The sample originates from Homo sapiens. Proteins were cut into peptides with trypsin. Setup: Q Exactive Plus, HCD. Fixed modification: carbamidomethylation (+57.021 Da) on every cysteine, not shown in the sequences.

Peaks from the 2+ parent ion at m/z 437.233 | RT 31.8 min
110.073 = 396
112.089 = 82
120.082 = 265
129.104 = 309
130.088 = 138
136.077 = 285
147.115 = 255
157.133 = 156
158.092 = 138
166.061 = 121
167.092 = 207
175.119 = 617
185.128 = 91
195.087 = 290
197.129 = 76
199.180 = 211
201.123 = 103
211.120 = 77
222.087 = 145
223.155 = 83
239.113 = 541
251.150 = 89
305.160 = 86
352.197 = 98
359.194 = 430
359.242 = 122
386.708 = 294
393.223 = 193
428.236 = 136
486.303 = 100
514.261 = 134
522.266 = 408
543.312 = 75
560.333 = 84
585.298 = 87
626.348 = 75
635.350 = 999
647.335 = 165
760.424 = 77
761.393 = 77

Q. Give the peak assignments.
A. 110.073 [imm. H]; 120.082 [imm. F]; 158.092 [y1-NH3]; 175.119 [y1]; 211.120 [a2]; 223.155 [int HL-CO]; 239.113 [b2]; 251.150 [int HL]; 305.160 [y2-NH3]; 352.197 [b3]; 386.708 [y6 2+]; 393.223 [y3]; 522.266 [y4]; 635.350 [y5]

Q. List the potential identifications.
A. THLEAFR
Probability correct: 0.99
Runners-up: none found